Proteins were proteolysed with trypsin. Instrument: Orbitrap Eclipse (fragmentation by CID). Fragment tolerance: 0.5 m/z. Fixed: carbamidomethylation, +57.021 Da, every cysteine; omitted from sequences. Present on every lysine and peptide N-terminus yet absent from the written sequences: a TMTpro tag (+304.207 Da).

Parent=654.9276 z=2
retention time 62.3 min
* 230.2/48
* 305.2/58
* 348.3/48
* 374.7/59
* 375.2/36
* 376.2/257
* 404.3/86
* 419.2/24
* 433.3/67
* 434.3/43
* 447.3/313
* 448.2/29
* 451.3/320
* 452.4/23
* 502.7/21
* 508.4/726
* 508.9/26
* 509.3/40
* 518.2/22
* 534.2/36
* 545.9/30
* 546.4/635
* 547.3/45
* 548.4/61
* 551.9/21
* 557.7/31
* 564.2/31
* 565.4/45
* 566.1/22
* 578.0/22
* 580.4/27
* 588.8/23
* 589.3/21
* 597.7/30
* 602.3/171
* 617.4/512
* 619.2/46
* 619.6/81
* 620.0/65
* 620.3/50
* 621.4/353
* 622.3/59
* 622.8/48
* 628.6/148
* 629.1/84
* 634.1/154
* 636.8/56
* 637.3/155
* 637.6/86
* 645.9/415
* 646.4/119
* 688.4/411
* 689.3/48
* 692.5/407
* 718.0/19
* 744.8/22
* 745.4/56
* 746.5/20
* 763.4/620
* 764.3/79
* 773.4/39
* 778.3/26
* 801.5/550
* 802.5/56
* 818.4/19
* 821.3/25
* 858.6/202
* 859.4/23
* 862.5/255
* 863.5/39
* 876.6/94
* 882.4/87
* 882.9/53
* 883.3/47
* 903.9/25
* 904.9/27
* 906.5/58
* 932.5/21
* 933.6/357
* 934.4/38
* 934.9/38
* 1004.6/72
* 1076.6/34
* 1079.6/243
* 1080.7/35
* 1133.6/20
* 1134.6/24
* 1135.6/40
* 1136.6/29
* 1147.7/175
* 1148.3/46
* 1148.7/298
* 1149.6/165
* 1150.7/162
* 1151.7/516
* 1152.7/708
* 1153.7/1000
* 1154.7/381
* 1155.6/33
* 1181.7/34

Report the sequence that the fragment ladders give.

A neutral mass of 1307.841 Da follows from the precursor at m/z 654.9276 with charge 2+.

y ions: C-terminus first, starting mass water plus a proton (19.018):
y1 451.3: +432.3 = K(+304.21)
y2 508.4: +57.1 = G
y3 621.4: +113.0 = L/I
y4 692.5: +71.1 = A
y5 763.4: +70.9 = A
y6 862.5: +99.1 = V
y7 933.6: +71.1 = A
What is left from the last y ion to MH+: 375.2 = A with the terminal +304.21

Beginning at a proton (1.007), read the b ions from the N-terminus:
b1 376.2: +375.2 = A with the terminal +304.21
b2 447.3: +71.1 = A
b3 546.4: +99.1 = V
b4 617.4: +71.0 = A
b5 688.4: +71.0 = A
b6 801.5: +113.1 = L/I
b7 858.6: +57.1 = G
From the last b ion to the whole peptide (MH+ - H2O): 432.2 = K(+304.21)

Result: AAVAALGK, 1307.842 Da (calculated). The masses do not tell L from I, so that choice is not read from the ladders.

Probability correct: 99%
Peak assignments: 348.3 a1 | 376.2 b1 | 419.2 a2 | 447.3 b2 | 448.2 b2 M+1 | 451.3 y1 | 452.4 y1 M+1 | 508.4 y2 | 546.4 b3 | 547.3 b3 M+1 | 617.4 b4 | 621.4 y3 | 622.3 y3 M+1 | 645.9 prec-H2O^2 | 688.4 b5 | 689.3 b5 M+1 | 692.5 y4 | 763.4 y5 | 764.3 y5 M+1 | 801.5 b6 | 802.5 b6 M+1 | 858.6 b7 | 859.4 b7 M+1 | 862.5 y6 | 863.5 y6 M+1 | 933.6 y7 | 934.4 y7 M+1